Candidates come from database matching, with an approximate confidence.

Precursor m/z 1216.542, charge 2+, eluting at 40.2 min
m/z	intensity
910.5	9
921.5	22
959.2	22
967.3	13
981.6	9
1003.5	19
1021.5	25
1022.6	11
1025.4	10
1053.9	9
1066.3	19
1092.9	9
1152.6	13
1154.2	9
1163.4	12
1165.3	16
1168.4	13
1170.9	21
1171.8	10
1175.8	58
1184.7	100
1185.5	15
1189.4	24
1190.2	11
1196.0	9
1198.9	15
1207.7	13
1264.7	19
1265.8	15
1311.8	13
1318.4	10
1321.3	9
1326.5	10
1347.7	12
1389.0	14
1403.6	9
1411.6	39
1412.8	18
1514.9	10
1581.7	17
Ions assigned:
  921.5 y8
  1264.7 y11
  1411.6 y12
  959.2 y16^2
  1066.3 y18^2
  1021.5 b9
  1168.4 b10
  1003.5 b9-H2O or y9-NH3
  1207.7 parent-H2O^2
  1022.6 b9 iso1
  1265.8 y11 iso1
Top candidate: EGDVDKDFDM[+15.9949]PFVFAEVNADR
Certainty: 90%
Bond coverage: 5 of 20 | Taxon: Equus caballus | Measured neutral mass: 2431.069 Da | Order taken from the database: E1-D3, V4-D5, K6-D9, P11-V13, F14-R21

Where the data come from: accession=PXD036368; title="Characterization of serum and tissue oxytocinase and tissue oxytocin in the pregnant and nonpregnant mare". Derived from Equus caballus. Enzyme used for proteolysis: trypsin. The experiment used Orbitrap Fusion as its mass spectrometer. Fragment m/z values are accurate only to about 0.5.